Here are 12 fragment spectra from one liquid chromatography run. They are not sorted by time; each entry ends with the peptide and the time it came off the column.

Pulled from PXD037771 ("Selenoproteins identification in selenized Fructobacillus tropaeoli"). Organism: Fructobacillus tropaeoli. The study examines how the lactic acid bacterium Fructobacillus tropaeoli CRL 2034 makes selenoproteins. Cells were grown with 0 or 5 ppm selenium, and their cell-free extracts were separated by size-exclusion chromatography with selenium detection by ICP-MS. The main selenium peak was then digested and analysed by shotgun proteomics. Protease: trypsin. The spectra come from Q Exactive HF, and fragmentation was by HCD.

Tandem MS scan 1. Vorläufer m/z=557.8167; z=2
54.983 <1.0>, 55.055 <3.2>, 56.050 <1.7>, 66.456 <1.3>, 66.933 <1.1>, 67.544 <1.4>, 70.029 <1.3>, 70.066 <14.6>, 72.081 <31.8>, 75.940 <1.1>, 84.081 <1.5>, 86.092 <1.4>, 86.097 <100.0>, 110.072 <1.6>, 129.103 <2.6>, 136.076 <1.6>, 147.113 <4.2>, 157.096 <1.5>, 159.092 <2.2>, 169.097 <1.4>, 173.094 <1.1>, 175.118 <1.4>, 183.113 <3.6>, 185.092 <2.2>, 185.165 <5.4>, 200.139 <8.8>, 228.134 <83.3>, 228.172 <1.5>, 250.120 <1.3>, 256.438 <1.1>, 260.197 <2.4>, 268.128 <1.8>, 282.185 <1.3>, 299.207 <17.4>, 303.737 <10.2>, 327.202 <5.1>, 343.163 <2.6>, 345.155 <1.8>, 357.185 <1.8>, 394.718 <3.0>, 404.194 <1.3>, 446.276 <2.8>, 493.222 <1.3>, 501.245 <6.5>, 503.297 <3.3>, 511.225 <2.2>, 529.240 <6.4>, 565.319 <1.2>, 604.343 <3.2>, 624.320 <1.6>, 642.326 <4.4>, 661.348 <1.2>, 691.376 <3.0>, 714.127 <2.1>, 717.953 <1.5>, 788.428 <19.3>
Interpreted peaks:
m/z 86.097: imm(L/I)
m/z 228.134: b(3)
m/z 72.081: imm(V)
m/z 788.428: y(7)
m/z 299.207: a(4)
m/z 70.066: imm(P)
m/z 200.139: a(3)
m/z 529.240: internal-PSTGW
m/z 327.202: b(4)
m/z 642.326: internal-PSTGWI
m/z 147.113: y(1)
m/z 503.297: y(4)
m/z 604.343: y(5)
m/z 394.718: y(7)(2+)
m/z 691.376: y(6)
m/z 446.276: y(3)
m/z 129.103: y(1)-H2O
m/z 343.163: internal-PSTG
m/z 260.197: y(2)
m/z 185.092: internal-PS
m/z 159.092: imm(W)
m/z 345.155: internal-TGW
m/z 157.096: internal-PS-CO
m/z 84.081: imm(K-NH3)
Assignment: GGLVPSTGWIK (99%)
tR = 57.6 min

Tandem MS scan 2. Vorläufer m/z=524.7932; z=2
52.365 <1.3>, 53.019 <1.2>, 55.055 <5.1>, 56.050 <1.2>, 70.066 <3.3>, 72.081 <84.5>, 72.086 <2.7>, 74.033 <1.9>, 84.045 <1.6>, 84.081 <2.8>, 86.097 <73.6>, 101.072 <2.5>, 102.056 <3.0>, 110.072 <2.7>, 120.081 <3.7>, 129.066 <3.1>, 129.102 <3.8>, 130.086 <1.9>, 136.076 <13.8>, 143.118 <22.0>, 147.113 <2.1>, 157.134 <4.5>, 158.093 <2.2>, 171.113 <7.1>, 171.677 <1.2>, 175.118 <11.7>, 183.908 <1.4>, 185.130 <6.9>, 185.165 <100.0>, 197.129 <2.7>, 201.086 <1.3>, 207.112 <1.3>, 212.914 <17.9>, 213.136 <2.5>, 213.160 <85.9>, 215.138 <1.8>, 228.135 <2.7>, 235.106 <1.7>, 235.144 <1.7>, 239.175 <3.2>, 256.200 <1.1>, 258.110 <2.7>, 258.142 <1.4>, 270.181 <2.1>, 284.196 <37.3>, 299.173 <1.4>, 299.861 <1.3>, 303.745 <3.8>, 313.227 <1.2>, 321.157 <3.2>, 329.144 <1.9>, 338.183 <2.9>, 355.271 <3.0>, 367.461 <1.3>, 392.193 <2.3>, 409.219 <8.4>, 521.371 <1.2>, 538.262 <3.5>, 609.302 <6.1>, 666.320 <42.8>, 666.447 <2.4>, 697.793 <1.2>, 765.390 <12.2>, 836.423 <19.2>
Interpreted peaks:
m/z 185.165: a(2)
m/z 213.160: b(2)
m/z 72.081: imm(V)
m/z 86.097: imm(L/I)
m/z 666.320: y(6)
m/z 284.196: b(3)
m/z 143.118: internal-AV-CO
m/z 836.423: y(8)
m/z 136.076: imm(Y)
m/z 765.390: y(7)
m/z 175.118: y(1)
m/z 409.219: y(3)
m/z 171.113: internal-AV
m/z 185.130: internal-LA
m/z 609.302: y(5)
m/z 157.134: internal-LA-CO
m/z 538.262: y(4)
m/z 321.157: y(2)-NH3
m/z 129.066: internal-GA
m/z 102.056: imm(E)
m/z 338.183: y(2)
m/z 258.110: internal-GAE
m/z 228.135: internal-AVG
m/z 101.072: internal-GA-CO
m/z 392.193: y(3)-NH3
m/z 158.093: y(1)-NH3
m/z 329.144: internal-GAEA
m/z 235.106: internal-AY
m/z 84.045: imm(E-H2O)
m/z 299.173: internal-AVGA
m/z 207.112: internal-AY-CO
m/z 201.086: internal-AE
m/z 256.200: a(3)
Assignment: VLAVGAEAYR (99%)
tR = 45.2 min

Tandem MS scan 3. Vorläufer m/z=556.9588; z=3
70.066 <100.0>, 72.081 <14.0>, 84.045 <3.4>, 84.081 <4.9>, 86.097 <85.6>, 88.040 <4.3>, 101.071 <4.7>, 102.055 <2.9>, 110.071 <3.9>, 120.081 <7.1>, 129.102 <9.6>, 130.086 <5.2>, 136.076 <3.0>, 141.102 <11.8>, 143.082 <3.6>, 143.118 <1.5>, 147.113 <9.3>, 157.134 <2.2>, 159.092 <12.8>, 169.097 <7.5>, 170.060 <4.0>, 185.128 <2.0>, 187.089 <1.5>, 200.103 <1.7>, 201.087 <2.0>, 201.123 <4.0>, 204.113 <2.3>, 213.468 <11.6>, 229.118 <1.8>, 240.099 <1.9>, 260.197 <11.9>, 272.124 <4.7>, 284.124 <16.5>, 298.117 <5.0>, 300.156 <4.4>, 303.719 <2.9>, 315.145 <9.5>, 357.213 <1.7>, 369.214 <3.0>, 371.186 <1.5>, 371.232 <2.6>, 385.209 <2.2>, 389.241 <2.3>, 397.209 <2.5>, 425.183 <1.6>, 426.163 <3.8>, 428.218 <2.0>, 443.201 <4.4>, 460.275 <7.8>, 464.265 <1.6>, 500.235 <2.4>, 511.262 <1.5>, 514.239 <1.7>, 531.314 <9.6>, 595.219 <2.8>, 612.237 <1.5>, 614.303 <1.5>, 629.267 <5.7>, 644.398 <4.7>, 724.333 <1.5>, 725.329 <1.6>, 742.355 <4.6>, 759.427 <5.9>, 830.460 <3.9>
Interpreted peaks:
m/z 70.066: imm(P)
m/z 86.097: imm(L/I)
m/z 284.124: internal-PAD
m/z 159.092: imm(W)
m/z 260.197: y(2)
m/z 141.102: internal-PA-CO
m/z 129.102: y(1)-H2O
m/z 531.314: y(5)
m/z 315.145: b(2)
m/z 147.113: y(1)
m/z 460.275: y(4)
m/z 169.097: internal-PA
m/z 759.427: y(7)
m/z 629.267: b(5)
m/z 130.086: y(1)-NH3
m/z 298.117: b(2)-NH3
m/z 84.081: imm(K-NH3)
m/z 101.071: imm(Q)
m/z 272.124: internal-AAE
m/z 644.398: y(6)
m/z 742.355: b(6)
m/z 300.156: internal-ADL
m/z 443.201: b(3)
m/z 88.040: imm(D)
m/z 201.123: internal-DL-CO
m/z 830.460: y(8)
m/z 143.082: internal-AA
m/z 84.045: imm(E-H2O)
m/z 102.055: imm(E)
m/z 371.232: y(3)-H2O
m/z 397.209: internal-ADLP
m/z 389.241: y(3)
m/z 385.209: internal-LAAE
m/z 157.134: internal-LA-CO
m/z 201.087: internal-AE
m/z 185.128: internal-LA
m/z 229.118: internal-DL
m/z 514.239: b(4)
m/z 200.103: internal-QA
m/z 464.265: y(9)(2+)
m/z 725.329: b(6)-NH3
m/z 612.237: b(5)-NH3
m/z 724.333: b(6)-H2O
Assignment: WQQADLPADLAAELK (99%)
tR = 64.8 min

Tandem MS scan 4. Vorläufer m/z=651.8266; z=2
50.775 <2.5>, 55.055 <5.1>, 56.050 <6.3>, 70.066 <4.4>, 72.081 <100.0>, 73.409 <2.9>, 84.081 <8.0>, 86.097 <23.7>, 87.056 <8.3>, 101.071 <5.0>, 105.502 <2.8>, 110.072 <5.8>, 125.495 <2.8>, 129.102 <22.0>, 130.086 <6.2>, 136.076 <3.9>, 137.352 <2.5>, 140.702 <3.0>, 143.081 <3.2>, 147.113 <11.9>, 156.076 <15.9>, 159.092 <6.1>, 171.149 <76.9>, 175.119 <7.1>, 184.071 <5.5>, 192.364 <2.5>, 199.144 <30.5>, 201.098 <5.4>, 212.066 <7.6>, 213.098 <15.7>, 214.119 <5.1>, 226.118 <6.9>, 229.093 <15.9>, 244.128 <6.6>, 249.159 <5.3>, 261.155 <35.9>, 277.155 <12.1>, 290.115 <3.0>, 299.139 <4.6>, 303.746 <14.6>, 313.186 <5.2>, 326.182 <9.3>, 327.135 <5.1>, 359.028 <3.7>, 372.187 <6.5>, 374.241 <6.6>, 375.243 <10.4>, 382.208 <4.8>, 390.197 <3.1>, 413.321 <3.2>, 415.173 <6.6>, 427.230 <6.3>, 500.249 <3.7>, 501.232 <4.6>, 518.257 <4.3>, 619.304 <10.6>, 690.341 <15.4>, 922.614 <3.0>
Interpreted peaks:
m/z 72.081: imm(V)
m/z 171.149: a(2)
m/z 261.155: y(2)
m/z 199.144: b(2)
m/z 129.102: y(1)-H2O
m/z 229.093: internal-NN
m/z 690.341: y(6)
m/z 147.113: y(1)
m/z 619.304: y(5)
m/z 87.056: imm(N)
m/z 84.081: imm(K-NH3)
m/z 244.128: y(2)-NH3
m/z 415.173: internal-NNW
m/z 372.187: y(3)-H2O
m/z 427.230: b(4)
m/z 130.086: y(1)-NH3
m/z 159.092: imm(W)
m/z 201.098: internal-NN-CO
m/z 313.186: b(3)
m/z 214.119: internal-VN
m/z 101.071: imm(Q)
m/z 501.232: y(4)-NH3
m/z 518.257: y(4)
m/z 500.249: y(4)-H2O
m/z 390.197: y(3)
Assignment: VVNNWATQENK (99%)
tR = 37.1 min

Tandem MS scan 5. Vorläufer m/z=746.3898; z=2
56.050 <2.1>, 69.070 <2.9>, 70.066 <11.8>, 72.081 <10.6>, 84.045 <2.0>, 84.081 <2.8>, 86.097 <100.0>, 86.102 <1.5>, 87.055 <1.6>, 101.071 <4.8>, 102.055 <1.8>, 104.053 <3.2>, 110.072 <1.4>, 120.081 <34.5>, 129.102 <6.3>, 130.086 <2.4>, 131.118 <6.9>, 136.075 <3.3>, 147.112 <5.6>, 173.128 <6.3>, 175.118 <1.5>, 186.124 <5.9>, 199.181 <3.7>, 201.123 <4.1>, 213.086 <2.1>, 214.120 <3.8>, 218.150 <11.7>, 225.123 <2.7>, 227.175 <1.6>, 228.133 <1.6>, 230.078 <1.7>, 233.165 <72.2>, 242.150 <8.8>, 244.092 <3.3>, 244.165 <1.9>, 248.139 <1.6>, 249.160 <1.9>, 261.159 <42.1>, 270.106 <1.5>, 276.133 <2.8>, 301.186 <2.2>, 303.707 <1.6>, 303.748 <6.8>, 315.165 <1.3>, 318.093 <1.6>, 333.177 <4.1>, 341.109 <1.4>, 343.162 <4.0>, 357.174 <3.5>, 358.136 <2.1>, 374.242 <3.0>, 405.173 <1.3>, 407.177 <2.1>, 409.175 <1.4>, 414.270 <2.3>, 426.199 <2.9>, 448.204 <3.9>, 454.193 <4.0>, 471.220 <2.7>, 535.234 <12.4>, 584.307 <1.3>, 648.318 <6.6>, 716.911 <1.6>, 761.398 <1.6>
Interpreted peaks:
m/z 86.097: imm(L/I)
m/z 233.165: a(2)
m/z 261.159: b(2)
m/z 120.081: imm(F)
m/z 535.234: y(5)
m/z 218.150: y(2)
m/z 242.150: internal-IQ
m/z 648.318: y(6)
m/z 129.102: y(1)-H2O
m/z 147.112: y(1)
m/z 101.071: imm(Q)
m/z 333.177: y(3)
m/z 201.123: y(2)-NH3
m/z 343.162: internal-DNL
m/z 448.204: y(4)
m/z 199.181: internal-II-CO
m/z 357.174: internal-IQD
m/z 244.092: internal-QD
m/z 374.242: b(3)
m/z 84.081: imm(K-NH3)
m/z 471.220: internal-IQDN
m/z 130.086: y(1)-NH3
m/z 358.136: internal-QDN
m/z 84.045: imm(Q-NH3)
m/z 230.078: internal-DN
m/z 228.133: internal-NL
m/z 318.093: internal-SDD
m/z 227.175: internal-II
m/z 761.398: y(7)
m/z 87.055: imm(N)
m/z 315.165: y(3)-H2O
Assignment: FIIQDNLLSDDAK (99%)
tR = 60.5 min

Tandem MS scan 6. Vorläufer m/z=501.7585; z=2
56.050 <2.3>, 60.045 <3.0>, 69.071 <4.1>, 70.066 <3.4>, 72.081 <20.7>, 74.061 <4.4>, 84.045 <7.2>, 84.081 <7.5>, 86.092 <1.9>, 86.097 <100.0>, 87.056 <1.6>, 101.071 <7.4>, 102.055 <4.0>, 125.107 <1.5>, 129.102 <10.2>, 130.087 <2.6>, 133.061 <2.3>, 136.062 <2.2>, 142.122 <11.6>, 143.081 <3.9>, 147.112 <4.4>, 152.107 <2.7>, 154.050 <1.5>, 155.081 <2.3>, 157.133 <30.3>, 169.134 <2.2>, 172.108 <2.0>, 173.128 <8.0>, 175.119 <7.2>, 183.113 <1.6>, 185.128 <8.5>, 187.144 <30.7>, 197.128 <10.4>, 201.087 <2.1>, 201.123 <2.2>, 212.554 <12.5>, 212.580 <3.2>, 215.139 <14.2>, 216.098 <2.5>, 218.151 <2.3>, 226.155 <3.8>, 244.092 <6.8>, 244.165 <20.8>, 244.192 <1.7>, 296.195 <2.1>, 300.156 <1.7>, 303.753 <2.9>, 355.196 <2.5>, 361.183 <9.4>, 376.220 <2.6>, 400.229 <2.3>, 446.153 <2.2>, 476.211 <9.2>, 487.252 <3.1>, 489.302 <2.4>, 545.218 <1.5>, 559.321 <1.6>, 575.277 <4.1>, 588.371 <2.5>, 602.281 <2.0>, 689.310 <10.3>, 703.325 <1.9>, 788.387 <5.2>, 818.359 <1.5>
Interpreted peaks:
m/z 86.097: imm(L/I)
m/z 187.144: a(2)
m/z 244.165: y(2)
m/z 72.081: imm(V)
m/z 215.139: b(2)
m/z 197.128: b(2)-H2O
m/z 689.310: y(6)
m/z 129.102: y(1)-H2O
m/z 173.128: internal-TV-CO
m/z 84.081: imm(K-NH3)
m/z 84.045: imm(E-H2O)
m/z 244.092: internal-NE
m/z 788.387: y(7)
m/z 147.112: y(1)
m/z 74.061: imm(T)
m/z 102.055: imm(E)
m/z 226.155: y(2)-H2O
m/z 70.066: imm(P)
m/z 487.252: y(4)
m/z 60.045: imm(S)
m/z 130.087: y(1)-NH3
m/z 216.098: internal-NE-CO
m/z 355.196: y(3)-H2O
m/z 201.123: internal-TV
m/z 446.153: internal-SDNE
m/z 296.195: b(3)-H2O
m/z 602.281: y(5)
m/z 183.113: internal-TV-H2O
m/z 87.056: imm(N)
Assignment: ITVSDNEPK (99%)
tR = 32.3 min

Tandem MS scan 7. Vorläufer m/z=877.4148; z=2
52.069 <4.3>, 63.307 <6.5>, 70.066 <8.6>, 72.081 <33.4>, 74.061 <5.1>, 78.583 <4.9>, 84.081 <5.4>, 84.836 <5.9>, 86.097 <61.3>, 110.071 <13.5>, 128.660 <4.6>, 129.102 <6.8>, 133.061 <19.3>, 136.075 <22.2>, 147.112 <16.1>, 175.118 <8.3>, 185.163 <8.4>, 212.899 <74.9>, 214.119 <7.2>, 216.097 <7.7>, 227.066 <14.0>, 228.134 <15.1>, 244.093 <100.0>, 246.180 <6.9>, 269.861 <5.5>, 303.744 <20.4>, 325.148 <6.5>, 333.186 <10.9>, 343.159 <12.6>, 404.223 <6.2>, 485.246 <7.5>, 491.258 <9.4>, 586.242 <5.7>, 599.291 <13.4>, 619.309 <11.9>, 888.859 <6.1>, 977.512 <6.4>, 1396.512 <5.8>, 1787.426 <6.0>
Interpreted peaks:
m/z 244.093: b(2)
m/z 86.097: imm(L/I)
m/z 72.081: imm(V)
m/z 228.134: internal-QV
m/z 227.066: b(2)-NH3
m/z 343.159: b(3)
m/z 619.309: y(6)
m/z 333.186: y(3)
m/z 491.258: y(5)
m/z 175.118: y(1)
m/z 216.097: a(2)
m/z 214.119: internal-VN
m/z 325.148: b(3)-H2O
m/z 404.223: y(4)
m/z 586.242: b(5)
Assignment: DQVNESIMFAQSAASR (99%)
tR = 55.0 min

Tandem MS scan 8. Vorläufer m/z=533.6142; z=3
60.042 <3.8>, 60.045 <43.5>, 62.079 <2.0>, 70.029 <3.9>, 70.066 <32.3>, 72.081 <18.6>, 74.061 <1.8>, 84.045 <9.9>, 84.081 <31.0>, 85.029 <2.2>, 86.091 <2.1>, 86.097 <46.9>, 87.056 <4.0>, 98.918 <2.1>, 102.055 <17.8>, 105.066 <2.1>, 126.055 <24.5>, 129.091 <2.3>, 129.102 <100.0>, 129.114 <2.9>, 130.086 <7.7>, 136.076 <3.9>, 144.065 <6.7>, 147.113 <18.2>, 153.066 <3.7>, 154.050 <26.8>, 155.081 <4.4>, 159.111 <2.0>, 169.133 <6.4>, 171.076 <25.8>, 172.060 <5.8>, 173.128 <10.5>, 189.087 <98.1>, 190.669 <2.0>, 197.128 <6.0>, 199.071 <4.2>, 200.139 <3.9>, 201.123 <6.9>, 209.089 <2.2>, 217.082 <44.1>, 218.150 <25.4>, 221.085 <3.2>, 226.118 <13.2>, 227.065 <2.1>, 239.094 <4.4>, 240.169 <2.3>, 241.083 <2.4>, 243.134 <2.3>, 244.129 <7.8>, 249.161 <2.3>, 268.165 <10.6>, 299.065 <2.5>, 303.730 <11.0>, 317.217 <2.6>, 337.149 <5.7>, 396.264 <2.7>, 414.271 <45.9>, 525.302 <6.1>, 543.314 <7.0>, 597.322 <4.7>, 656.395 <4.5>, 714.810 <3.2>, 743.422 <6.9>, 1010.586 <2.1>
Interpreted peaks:
m/z 129.102: y(1)-H2O
m/z 189.087: a(2)
m/z 86.097: imm(L/I)
m/z 414.271: y(4)
m/z 217.082: b(2)
m/z 60.045: a(1)
m/z 70.066: imm(P)
m/z 84.081: imm(K-NH3)
m/z 218.150: y(2)
m/z 72.081: imm(V)
m/z 147.113: y(1)
m/z 102.055: imm(E)
m/z 268.165: internal-PGL
m/z 84.045: imm(E-H2O)
m/z 244.129: internal-DK
m/z 130.086: y(1)-NH3
m/z 543.314: y(5)
m/z 743.422: y(7)
m/z 201.123: y(2)-NH3
m/z 169.133: internal-PV-CO
m/z 525.302: y(5)-H2O
m/z 197.128: internal-PV
m/z 597.322: internal-PGLSLE
m/z 656.395: y(6)
m/z 155.081: internal-PG
m/z 199.071: b(2)-H2O
m/z 200.139: y(2)-H2O
m/z 396.264: y(4)-H2O
m/z 317.217: y(3)
m/z 243.134: internal-LE
m/z 1010.586: y(10)
m/z 159.111: y(3)(2+)
m/z 74.061: y(1)(2+)
Assignment: SEEDKPGLSLEPVAK (99%)
tR = 45.1 min

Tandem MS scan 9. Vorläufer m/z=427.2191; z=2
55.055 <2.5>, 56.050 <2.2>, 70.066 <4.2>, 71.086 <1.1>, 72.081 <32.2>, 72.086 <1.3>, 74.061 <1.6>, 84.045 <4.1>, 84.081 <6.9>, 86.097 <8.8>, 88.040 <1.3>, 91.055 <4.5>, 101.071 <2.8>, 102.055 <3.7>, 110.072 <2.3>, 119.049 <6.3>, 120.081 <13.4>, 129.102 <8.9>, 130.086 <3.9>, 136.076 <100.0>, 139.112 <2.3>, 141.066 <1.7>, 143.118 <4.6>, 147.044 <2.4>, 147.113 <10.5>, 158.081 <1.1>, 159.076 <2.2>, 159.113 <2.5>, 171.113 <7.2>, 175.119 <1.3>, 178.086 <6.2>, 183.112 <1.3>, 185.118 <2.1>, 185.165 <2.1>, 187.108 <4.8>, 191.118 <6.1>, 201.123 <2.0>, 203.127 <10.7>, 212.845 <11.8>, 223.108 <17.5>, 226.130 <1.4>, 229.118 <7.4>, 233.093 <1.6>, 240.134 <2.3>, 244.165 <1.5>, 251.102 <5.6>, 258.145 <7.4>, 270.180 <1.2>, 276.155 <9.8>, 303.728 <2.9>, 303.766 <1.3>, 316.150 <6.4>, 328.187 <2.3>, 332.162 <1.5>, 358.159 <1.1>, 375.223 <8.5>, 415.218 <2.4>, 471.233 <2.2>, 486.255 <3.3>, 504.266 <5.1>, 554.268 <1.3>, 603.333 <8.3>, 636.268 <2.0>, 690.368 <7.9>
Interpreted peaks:
m/z 136.076: imm(Y)
m/z 72.081: imm(V)
m/z 223.108: a(2)
m/z 147.113: y(1)
m/z 276.155: y(2)
m/z 129.102: y(1)-H2O
m/z 375.223: y(3)
m/z 603.333: y(5)
m/z 690.368: y(6)
m/z 258.145: y(2)-H2O
m/z 229.118: internal-VE
m/z 84.081: imm(K-NH3)
m/z 316.150: internal-SVE
m/z 251.102: b(2)
m/z 504.266: y(4)
m/z 187.108: internal-SV
m/z 84.045: imm(E-H2O)
m/z 130.086: y(1)-NH3
m/z 102.055: imm(E)
m/z 486.255: y(4)-H2O
m/z 159.113: internal-SV-CO
m/z 415.218: internal-SVEV
m/z 328.187: internal-VEV
m/z 201.123: internal-VE-CO
m/z 233.093: b(2)-H2O
m/z 332.162: b(3)-H2O
m/z 358.159: internal-EVE
Assignment: YSVEVEK (99%)
tR = 35.4 min

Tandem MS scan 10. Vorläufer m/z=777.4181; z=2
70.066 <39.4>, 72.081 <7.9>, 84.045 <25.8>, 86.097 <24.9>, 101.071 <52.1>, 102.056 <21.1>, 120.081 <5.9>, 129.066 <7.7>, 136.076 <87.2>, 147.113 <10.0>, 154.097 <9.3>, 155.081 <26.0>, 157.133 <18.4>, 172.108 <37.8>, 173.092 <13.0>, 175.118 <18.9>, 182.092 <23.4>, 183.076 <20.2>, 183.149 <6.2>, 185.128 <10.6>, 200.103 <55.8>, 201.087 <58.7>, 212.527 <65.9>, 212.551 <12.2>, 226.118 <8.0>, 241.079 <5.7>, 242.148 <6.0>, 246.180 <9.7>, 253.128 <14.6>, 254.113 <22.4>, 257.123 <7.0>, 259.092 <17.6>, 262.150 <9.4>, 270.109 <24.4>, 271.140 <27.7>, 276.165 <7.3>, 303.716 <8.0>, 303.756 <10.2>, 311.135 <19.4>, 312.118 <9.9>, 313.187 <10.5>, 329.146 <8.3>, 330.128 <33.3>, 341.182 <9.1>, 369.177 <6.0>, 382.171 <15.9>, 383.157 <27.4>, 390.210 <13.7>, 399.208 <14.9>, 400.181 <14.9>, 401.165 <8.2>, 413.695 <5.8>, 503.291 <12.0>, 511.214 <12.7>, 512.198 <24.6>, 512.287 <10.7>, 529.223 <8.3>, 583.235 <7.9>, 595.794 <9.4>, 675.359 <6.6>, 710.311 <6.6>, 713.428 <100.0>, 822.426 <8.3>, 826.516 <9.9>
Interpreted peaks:
m/z 713.428: y(6)
m/z 201.087: internal-AE
m/z 200.103: b(2)
m/z 101.071: a(1)
m/z 70.066: imm(P)
m/z 172.108: a(2)
m/z 330.128: internal-AEE
m/z 271.140: b(3)
m/z 383.157: b(4)-NH3
m/z 84.045: imm(E-H2O)
m/z 86.097: imm(L/I)
m/z 512.198: b(5)-NH3
m/z 182.092: b(2)-H2O
m/z 254.113: b(3)-NH3
m/z 102.056: imm(E)
m/z 183.076: b(2)-NH3
m/z 311.135: internal-EAQ-H2O
m/z 175.118: y(1)
m/z 259.092: internal-EE
m/z 382.171: b(4)-H2O
m/z 400.181: b(4)
m/z 253.128: b(3)-H2O
m/z 390.210: y(3)
m/z 173.092: internal-AE-CO
m/z 511.214: b(5)-H2O
m/z 503.291: y(4)
m/z 313.187: internal-AQI
m/z 312.118: internal-AEE-H2O
m/z 826.516: y(7)
m/z 529.223: b(5)
m/z 329.146: internal-EAQ
m/z 401.165: internal-AAEE
m/z 583.235: b(6)-NH3
m/z 276.165: y(2)
m/z 710.311: b(7)-H2O
m/z 242.148: internal-QI
m/z 241.079: internal-EE-H2O
Assignment: QAAEEAQIPILNTR (99%)
tR = 54.5 min

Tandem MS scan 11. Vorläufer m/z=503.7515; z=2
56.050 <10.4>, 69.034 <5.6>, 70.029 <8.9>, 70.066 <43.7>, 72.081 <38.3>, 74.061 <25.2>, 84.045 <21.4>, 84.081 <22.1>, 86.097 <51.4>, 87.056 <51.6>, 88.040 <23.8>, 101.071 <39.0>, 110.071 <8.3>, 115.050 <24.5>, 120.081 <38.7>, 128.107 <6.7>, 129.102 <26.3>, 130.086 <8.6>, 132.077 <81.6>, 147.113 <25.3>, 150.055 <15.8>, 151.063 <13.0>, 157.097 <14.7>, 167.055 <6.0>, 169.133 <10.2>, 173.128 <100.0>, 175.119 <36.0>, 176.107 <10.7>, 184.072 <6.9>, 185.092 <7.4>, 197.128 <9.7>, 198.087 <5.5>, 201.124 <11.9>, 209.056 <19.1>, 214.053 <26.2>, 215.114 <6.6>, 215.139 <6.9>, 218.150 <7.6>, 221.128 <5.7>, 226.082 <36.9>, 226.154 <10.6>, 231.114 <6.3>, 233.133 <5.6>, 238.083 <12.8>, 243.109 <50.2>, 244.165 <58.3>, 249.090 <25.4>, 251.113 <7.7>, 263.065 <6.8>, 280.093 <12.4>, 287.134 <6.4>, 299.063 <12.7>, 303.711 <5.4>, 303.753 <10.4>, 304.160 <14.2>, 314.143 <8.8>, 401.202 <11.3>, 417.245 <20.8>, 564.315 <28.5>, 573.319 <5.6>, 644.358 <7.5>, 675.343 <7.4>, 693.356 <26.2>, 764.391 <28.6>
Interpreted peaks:
m/z 87.056: a(1)
m/z 86.097: imm(L/I)
m/z 243.109: b(2)
m/z 101.071: imm(Q)
m/z 120.081: imm(F)
m/z 226.082: b(2)-NH3
m/z 175.119: y(1)
m/z 764.391: y(6)
m/z 564.315: y(4)
m/z 693.356: y(5)
m/z 84.045: imm(E-H2O)
m/z 417.245: y(3)
m/z 304.160: y(2)
m/z 314.143: b(3)
m/z 675.343: y(5)-H2O
m/z 215.114: a(2)
m/z 287.134: y(2)-NH3
Assignment: NQAEFLER (99%)
tR = 42.1 min

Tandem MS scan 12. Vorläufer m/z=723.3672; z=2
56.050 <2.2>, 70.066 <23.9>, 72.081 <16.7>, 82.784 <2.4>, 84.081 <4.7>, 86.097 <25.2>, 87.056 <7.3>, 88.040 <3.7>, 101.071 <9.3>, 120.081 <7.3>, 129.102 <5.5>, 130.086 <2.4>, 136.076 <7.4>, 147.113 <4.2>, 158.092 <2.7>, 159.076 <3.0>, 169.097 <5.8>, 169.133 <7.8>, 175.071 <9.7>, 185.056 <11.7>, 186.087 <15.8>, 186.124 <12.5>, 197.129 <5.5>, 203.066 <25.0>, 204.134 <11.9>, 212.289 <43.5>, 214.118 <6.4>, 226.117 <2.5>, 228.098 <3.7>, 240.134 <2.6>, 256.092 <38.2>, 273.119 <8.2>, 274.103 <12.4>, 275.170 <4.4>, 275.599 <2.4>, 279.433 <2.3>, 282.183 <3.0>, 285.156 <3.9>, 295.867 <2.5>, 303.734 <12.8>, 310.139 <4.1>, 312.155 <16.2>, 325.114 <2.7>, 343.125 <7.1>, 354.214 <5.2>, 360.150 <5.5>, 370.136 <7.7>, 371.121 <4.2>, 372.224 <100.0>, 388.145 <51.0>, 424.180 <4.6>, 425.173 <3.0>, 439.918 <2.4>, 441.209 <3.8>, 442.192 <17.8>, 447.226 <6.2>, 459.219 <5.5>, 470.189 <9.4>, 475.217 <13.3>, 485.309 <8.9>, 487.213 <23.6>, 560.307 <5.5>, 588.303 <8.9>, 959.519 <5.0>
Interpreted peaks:
m/z 372.224: y(4)
m/z 388.145: b(4)
m/z 256.092: b(3)-H2O
m/z 86.097: imm(L/I)
m/z 203.066: b(2)
m/z 70.066: imm(P)
m/z 487.213: b(5)
m/z 72.081: imm(V)
m/z 312.155: internal-PVD
m/z 186.087: internal-AN
m/z 475.217: internal-PVDY
m/z 186.124: y(2)-H2O
m/z 274.103: b(3)
m/z 204.134: y(2)
m/z 185.056: b(2)-H2O
m/z 175.071: a(2)
m/z 470.189: b(5)-NH3
m/z 588.303: internal-PVDYL
m/z 485.309: y(5)
m/z 273.119: internal-SAN
m/z 169.133: internal-VP-CO
m/z 370.136: b(4)-H2O
m/z 136.076: imm(Y)
m/z 87.056: imm(N)
m/z 214.118: internal-NV
m/z 169.097: internal-PA
m/z 129.102: y(1)-H2O
m/z 197.129: internal-VP
m/z 360.150: a(4)
m/z 459.219: a(5)
m/z 354.214: y(4)-H2O
m/z 959.519: y(9)
m/z 84.081: imm(K-NH3)
m/z 275.170: y(3)
m/z 371.121: b(4)-NH3
m/z 147.113: y(1)
m/z 285.156: internal-ANV
m/z 88.040: a(1)
m/z 159.076: internal-SA
m/z 282.183: internal-LPA
m/z 158.092: internal-AN-CO
m/z 226.117: internal-PAG
m/z 130.086: y(1)-NH3
Assignment: DSANVPVDYLPAGK (99%)
tR = 52.5 min